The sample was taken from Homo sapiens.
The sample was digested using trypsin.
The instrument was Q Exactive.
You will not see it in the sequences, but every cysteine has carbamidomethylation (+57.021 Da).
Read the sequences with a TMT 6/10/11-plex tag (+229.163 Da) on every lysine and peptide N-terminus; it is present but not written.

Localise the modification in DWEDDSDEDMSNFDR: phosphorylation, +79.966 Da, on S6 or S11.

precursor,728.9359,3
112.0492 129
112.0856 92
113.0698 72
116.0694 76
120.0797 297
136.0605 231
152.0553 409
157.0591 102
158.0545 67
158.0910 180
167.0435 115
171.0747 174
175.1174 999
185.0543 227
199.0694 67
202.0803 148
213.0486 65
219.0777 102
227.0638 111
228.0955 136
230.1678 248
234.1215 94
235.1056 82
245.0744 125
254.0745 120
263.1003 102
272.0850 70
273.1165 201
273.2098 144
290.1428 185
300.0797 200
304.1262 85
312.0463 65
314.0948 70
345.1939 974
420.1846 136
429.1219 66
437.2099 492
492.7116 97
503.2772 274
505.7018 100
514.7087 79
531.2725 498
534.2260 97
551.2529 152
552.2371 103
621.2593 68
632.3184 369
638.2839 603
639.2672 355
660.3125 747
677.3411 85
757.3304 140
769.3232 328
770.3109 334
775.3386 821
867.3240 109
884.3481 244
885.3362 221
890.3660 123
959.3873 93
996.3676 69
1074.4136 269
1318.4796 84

Site = S6; peptide = DWEDDS(+79.97)DEDMSNFDR. y5 at 638.2839, y6 at 769.3232 and y7 at 884.3481: consistent with S6, not with S11.

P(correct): 99%
Peak labels: 112.0856 R-NH3 immonium, 120.0797 F immonium, 158.0910 y1-NH3, 175.1174 y1, 202.0803 internal SN, 219.0777 internal MS, 227.0638 internal ED-H2O, 230.1678 intact tag, 235.1056 internal FD-CO, 245.0744 internal ED, 263.1003 internal FD, 273.1165 y2-NH3, 290.1428 y2, 345.1939 b1, 420.1846 y3-NH3, 437.2099 y3, 503.2772 a2, 531.2725 b2, 534.2260 y4-NH3, 551.2529 y4, 621.2593 y5-NH3, 632.3184 a3, 638.2839 y5, 660.3125 b3, 757.3304 b4-H2O, 769.3232 y6, 775.3386 b4, 867.3240 y7-NH3, 884.3481 y7, 890.3660 b5, 959.3873 b6-H3PO4, 996.3676 y8-NH3, 1074.4136 b7-H3PO4, 1318.4796 b9-H3PO4